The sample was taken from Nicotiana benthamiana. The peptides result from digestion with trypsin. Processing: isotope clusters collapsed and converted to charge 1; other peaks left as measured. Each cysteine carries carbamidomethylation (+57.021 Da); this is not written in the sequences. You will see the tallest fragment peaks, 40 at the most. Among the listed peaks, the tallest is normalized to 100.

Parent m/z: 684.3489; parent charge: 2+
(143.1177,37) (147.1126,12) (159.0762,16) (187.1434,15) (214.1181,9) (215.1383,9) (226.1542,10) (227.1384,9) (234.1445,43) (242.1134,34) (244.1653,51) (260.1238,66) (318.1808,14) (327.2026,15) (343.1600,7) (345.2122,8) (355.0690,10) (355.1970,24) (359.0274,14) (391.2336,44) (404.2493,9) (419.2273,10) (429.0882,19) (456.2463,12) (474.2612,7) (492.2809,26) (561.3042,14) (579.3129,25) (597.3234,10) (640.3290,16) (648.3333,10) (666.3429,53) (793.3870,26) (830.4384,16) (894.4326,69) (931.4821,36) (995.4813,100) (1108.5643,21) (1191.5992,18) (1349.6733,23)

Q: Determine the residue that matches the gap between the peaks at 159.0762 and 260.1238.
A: The match is threonine (T): gap 101.0476, residue mass 101.0477.

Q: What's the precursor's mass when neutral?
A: The expression (m/z − 1.00728) × 2 evaluates to 1366.683 Da.

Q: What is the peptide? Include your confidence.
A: TGTLTTNQM[Oxidation]AVSK (prob. 0.90)

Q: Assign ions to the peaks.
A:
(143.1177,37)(unassigned) (147.1126,12)(y1) (159.0762,16)(b2) (187.1434,15)(internal-TL-CO) (214.1181,9)(unassigned) (215.1383,9)(internal-TL) (226.1542,10)(unassigned) (227.1384,9)(unassigned) (234.1445,43)(y2) (242.1134,34)(b3-H2O) (244.1653,51)(unassigned) (260.1238,66)(b3) (318.1808,14)(unassigned) (327.2026,15)(unassigned) (343.1600,7)(unassigned) (345.2122,8)(unassigned) (355.0690,10)(unassigned) (355.1970,24)(b4-H2O) (359.0274,14)(unassigned) (391.2336,44)(unassigned) (404.2493,9)(y4) (419.2273,10)(unassigned) (429.0882,19)(unassigned) (456.2463,12)(b5-H2O) (474.2612,7)(unassigned) (492.2809,26)(unassigned) (561.3042,14)(unassigned) (579.3129,25)(unassigned) (597.3234,10)(unassigned) (640.3290,16)(unassigned) (648.3333,10)(unassigned) (666.3429,53)(unassigned) (793.3870,26)(y7) (830.4384,16)(y8-CH4SO) (894.4326,69)(y8) (931.4821,36)(y9-CH4SO) (995.4813,100)(y9) (1108.5643,21)(y10) (1191.5992,18)(y11-H2O) (1349.6733,23)(unassigned)

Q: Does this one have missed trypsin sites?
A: No site was missed.

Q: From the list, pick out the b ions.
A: b2 and b3.

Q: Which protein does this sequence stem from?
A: P-type Ca(2+) transporter (LOC104227137, A0A1U7WCA2, Nicotiana sylvestris), residues 386 to 398; number of other genes with the same peptide: 2.

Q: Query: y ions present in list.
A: y1, y2, y4, y7, y8, y9 and y10.